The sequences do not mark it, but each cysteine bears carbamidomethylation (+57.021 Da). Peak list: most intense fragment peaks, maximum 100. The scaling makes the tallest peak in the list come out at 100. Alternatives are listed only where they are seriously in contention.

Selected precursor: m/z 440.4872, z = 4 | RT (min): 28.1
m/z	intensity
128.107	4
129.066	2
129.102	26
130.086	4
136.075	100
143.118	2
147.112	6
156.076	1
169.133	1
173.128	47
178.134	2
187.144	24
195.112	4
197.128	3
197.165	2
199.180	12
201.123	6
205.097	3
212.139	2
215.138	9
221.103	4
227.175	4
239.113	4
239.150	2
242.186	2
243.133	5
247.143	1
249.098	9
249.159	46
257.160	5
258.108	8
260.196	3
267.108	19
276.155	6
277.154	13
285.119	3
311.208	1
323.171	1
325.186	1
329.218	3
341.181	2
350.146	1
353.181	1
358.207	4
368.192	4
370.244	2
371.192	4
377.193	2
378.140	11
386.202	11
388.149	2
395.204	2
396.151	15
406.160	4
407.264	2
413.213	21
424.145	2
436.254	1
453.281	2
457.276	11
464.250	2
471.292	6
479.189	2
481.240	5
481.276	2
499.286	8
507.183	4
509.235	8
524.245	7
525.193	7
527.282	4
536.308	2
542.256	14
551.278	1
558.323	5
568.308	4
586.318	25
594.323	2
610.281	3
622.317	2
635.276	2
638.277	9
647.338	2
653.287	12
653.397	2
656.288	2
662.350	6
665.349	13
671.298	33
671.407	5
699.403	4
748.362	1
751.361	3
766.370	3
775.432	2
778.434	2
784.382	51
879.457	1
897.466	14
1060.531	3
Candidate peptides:
1) SIKQEIYLLEEHEK (high, 99%)
PTMs: none | Chemical formula: C79H127N19O26 | Theoretical neutral mass: 1757.9200 Da | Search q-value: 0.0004 | Protein match: RNA helicase (PF3D7_1445900, Q8IL13) | Location: 332-345 | Protein's organism: Plasmodium falciparum
Assignments:
136.075: imm. Y
784.382: y6
173.128: a2
249.159: internal IY-28
671.298: y5
129.102: y1-18
586.318: b5
413.213: y3
267.108: internal EH
396.151: internal EEH
897.466: y7
542.256: y4
277.154: internal IY
665.349: b11-17^2+
653.287: y5-18
199.180: internal LL-28
386.202: internal KQE
457.276: b4
378.140: internal EEH-18
215.138: internal EI-28
249.098: internal EH-18
258.108: internal QE
499.286: internal IKQE
509.235: internal LEEH
525.193: internal EEHE
524.245: y4-18
276.155: y2
147.112: y1
201.123: b2
257.160: internal KQ
558.323: a5
671.407: a6
243.133: internal EI
239.113: internal EH-28
368.192: internal KQE-18
130.086: y1-17
371.192: internal QEI
568.308: b5-18
227.175: internal LL
699.403: b6
766.370: y6-18
1060.531: y8
329.218: b3
395.204: y3-18
242.186: internal IK
536.308: b9-17^2+
370.244: internal IKQ
353.181: internal QEI-18
311.208: b3-18
879.457: y7-18

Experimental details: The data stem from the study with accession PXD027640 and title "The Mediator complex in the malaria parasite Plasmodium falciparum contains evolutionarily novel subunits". The sample originates from Plasmodium falciparum 3D7. The study asks whether Plasmodium falciparum has a Mediator complex. It identifies interaction partners of the conserved Mediator subunit PfMed31 by co-immunoprecipitation of HA-tagged PfMed31 from parasites, followed by mass spectrometry. Only one pull-down run is deposited. Recorded for this sample: strain: 3D7; genotype: PfMed31 HA-tagged; treatment: bait: PfMed31-HA. Protease for the digest: trypsin. MS used: Q Exactive.